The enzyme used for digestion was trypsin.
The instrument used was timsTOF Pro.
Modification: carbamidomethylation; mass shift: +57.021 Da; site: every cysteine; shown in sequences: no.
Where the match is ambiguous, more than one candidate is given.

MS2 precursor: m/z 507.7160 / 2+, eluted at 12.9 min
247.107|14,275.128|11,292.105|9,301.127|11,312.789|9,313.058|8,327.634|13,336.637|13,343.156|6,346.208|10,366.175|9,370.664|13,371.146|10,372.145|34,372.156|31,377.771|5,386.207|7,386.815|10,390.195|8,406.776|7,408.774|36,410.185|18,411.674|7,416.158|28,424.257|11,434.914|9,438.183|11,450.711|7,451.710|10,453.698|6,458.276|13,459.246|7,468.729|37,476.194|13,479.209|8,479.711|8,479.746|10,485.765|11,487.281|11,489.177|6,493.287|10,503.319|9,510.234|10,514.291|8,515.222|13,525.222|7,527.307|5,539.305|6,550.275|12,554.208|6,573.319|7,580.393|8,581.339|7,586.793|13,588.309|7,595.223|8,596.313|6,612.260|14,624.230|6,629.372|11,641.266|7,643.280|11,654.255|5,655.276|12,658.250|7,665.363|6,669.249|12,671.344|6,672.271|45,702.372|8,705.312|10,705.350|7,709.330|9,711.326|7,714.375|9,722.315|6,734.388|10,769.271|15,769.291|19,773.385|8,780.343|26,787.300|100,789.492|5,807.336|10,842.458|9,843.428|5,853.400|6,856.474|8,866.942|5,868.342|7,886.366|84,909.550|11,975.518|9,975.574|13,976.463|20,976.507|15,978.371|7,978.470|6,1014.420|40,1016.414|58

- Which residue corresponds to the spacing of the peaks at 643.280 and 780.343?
  The peaks are 137.063 apart, matching histidine (H) with residue mass 137.059.

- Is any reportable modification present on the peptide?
  The answer is no.

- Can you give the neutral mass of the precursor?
  That works out to 1013.417 Da: (m/z − 1.00728) × 2.

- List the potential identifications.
  1. GAVDYHHSE (0.99)

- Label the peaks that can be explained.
  327.634 y5-18^2; 336.637 y5^2; 343.156 b4; 372.156 y3; 416.158 DYH internal; 479.209 y8^2; 479.711 y8^2 M+1; 515.222 VDYH internal; 525.222 YHHS internal; 643.280 b6; 654.255 y5-18; 672.271 y5; 769.291 y6-18; 780.343 b7; 787.300 y6; 868.342 y7-18; 886.366 y7; 1014.420 prec

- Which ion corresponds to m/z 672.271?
  The peak at m/z 672.271 comes from y5, that is, the last 5 residues (YHHSE), charge 1+.

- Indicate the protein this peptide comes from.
  Magnesium and cobalt efflux protein corB (CCNA_03112, A0A0H3CDZ1), residues 176 to 184.

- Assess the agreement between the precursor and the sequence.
  Against the calculated m/z of 507.7174, the error is -2.8 ppm.